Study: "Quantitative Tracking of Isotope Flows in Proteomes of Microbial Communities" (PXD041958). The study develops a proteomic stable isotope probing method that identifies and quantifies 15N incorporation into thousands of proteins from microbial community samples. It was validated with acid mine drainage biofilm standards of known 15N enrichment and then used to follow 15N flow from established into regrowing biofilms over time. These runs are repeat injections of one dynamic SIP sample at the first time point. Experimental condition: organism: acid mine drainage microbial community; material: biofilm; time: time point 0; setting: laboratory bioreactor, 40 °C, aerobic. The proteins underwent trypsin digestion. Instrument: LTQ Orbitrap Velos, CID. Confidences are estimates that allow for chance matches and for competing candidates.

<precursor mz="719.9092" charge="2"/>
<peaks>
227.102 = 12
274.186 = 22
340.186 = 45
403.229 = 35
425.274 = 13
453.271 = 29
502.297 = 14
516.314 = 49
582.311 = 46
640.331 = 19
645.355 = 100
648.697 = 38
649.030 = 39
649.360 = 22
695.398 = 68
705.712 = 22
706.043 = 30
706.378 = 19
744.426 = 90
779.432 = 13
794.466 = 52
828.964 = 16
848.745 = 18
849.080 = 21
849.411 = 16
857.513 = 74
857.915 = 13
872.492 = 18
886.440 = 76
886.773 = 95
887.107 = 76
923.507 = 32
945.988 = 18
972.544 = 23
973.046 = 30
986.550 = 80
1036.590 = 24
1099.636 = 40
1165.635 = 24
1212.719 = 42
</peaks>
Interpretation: PELLELVELEVR [confident]
Modifications: none; Chemical formula: C65H111N15O21; Calculated monoisotopic mass: 1437.8079 Da; Precursor error: -2.8 ppm; Bond coverage: 9 of 11; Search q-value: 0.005; Neutral mass: 1437.804 Da; Termini: one end was not made by the enzyme
What each peak is:
* 227.10 = b2
* 274.19 = y2
* 340.19 = b3
* 403.23 = y3
* 425.27 = a4
* 453.27 = b4
* 516.31 = y4
* 582.31 = b5
* 645.36 = y5
* 695.40 = b6
* 744.43 = y6
* 794.47 = b7
* 857.51 = y7
* 923.51 = b8
* 986.55 = y8
* 1036.59 = b9
* 1099.64 = y9
* 1165.64 = b10
* 1212.72 = y10